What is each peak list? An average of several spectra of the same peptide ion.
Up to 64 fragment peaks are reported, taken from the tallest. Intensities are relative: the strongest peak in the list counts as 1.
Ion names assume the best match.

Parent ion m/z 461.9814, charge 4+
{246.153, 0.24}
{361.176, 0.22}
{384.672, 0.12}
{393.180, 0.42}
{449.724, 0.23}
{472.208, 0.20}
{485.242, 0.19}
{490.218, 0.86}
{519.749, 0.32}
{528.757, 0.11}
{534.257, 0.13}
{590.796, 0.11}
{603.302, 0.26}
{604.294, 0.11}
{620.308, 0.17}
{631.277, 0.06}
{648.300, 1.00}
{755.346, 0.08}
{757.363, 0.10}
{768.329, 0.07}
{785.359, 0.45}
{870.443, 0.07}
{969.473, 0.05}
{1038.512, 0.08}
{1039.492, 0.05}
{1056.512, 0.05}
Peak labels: 246.153: y2; 361.176: y3; 384.672: b6-NH3^2+; 393.180: b6^2+; 449.724: b7^2+; 472.208: y4-H2O; 485.242: b8^2+; 490.218: y4; 519.749: b9-H2O^2+; 528.757: b9^2+; 534.257: b4; 603.302: y5; 620.308: a5; 631.277: b5-NH3; 648.300: b5; 757.363: a6; 768.329: b6-NH3; 785.359: b6; 969.473: b8; 1039.492: b9-NH3; 1056.512: b9
Proposed peptides:
- RETFNHLASWLEDAR | near certain
PTMs: none
Theoretical neutral mass: 1843.8965 Da
Bonds covered: 10 of 14

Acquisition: The sample derives from Zea mays. These are CID spectra.